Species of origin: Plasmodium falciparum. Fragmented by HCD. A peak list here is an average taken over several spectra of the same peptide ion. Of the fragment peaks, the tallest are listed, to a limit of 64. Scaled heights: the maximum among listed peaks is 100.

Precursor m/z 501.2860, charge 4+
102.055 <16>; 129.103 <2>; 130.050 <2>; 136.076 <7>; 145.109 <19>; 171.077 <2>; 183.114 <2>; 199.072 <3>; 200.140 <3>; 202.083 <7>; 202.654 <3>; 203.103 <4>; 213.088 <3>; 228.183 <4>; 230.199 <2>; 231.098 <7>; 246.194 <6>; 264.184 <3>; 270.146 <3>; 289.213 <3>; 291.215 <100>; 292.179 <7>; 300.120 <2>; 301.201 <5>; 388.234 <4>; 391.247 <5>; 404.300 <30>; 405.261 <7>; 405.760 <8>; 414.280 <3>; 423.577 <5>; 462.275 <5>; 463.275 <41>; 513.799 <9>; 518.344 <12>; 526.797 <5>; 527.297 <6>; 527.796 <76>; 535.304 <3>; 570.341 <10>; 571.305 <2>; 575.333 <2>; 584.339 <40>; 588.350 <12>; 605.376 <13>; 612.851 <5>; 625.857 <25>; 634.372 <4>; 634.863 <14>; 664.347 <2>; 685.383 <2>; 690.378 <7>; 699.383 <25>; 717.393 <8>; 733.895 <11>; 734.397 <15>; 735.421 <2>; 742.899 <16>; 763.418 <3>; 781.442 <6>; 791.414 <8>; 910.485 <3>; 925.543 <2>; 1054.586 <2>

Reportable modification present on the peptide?
Yes. Mods: an iTRAQ 4-plex tag on the N-terminus, an iTRAQ 4-plex tag on K4 and an iTRAQ 4-plex tag on K13.

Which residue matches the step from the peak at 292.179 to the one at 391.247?
Observed 99.068, residue mass 99.068, matched to valine (V).

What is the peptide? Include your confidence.
[+144.1021]-FVFK[+144.1021]DEITESNIK[+144.1021] (99%)

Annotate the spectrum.
y1 = 291.215, y2 = 404.300, y2^2+ = 202.654, y3 = 518.344, y4 = 605.376, b1 = 292.179, b2 = 391.247, b4^2+ = 405.760, b5 = 925.543, b5^2+ = 463.275, b6 = 1054.586, b6^2+ = 527.796, b7^2+ = 584.339, b8^2+ = 634.863, b9^2+ = 699.383, b10^2+ = 742.899, y4-17 = 588.350, y5-17 = 717.393, b7-18^2+ = 575.333, b8-18^2+ = 625.857, b9-18^2+ = 690.378, b10-18^2+ = 733.895, b11-17^2+ = 791.414, a1 = 264.184, int. SN = 202.083, int. TE-28 = 203.103, int. TE-18 = 213.088, int. TE = 231.098, int. K[+144.1021]D = 388.234, int. FK[+144.1021]D = 535.304, int. VFK[+144.1021]D = 634.372, int. FK[+144.1021]DE = 664.347, immonium E = 102.055, intact tag = 145.109, b10-18^2+ isotope = 734.397

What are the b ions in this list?
b1, b2, b4, b5, b6, b7, b8, b9 and b10.

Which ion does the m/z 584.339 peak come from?
m/z 584.339 represents b7^2+, namely the first 7 residues (FVFKDEI), charge 2+.